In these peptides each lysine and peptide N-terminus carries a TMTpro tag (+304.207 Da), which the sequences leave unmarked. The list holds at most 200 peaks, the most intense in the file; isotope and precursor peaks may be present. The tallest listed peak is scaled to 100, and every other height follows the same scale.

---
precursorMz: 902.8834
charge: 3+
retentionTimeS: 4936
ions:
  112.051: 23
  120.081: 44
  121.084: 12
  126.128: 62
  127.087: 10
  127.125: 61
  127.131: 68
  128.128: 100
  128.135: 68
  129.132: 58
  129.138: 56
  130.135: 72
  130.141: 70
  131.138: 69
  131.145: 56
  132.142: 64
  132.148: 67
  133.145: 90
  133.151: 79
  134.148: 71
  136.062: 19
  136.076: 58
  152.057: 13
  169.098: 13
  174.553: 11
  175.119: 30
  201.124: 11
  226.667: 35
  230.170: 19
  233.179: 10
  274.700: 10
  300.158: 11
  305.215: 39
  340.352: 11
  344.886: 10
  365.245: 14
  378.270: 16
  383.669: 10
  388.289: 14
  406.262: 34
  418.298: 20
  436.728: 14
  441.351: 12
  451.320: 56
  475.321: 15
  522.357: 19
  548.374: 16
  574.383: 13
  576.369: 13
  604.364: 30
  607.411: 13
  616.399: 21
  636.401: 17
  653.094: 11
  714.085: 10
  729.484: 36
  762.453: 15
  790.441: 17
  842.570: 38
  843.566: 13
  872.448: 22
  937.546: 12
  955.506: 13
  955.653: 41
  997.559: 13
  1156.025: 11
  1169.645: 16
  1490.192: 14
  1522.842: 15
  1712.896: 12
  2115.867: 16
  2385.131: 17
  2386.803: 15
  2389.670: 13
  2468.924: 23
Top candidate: TPIIIIPAATTSLITM(ox)LNAK (90%)
Elemental formula: C111[13C]14H218N24[15N]4O34S | Calculated mass: 2705.6262 Da | Explained intensity: 65% | Source protein: Parafibromin (CDC73, Q6P1J9) | Position in protein: 359-378 | Taxon: Homo sapiens | Observed mass: 2705.628 Da
Annotation: 451.320 (y_1), 522.357 (y_2), 636.401 (y_3), 997.559 (y_6), 406.262 (b_1), 616.399 (b_3), 729.484 (b_4), 842.570 (b_5), 955.653 (b_6), 378.270 (a_1), 475.321 (a_2), 305.215 (tag ion), 126.128 (reporter), 127.125 (reporter), 127.131 (reporter), 128.128 (reporter), 128.135 (reporter), 129.132 (reporter), 129.138 (reporter), 130.135 (reporter), 130.141 (reporter), 131.138 (reporter), 131.145 (reporter), 132.142 (reporter), 132.148 (reporter), 133.145 (reporter), 133.151 (reporter), 134.148 (reporter), 843.566 (b_5 M+1)

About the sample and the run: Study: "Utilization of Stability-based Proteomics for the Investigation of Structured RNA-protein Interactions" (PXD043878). Organism of origin: Homo sapiens. Sample conditions: strain: LNCaP; material: nuclear lysate. Proteolysis: trypsin. Instrument: Orbitrap Exploris 480; fragmentation: HCD.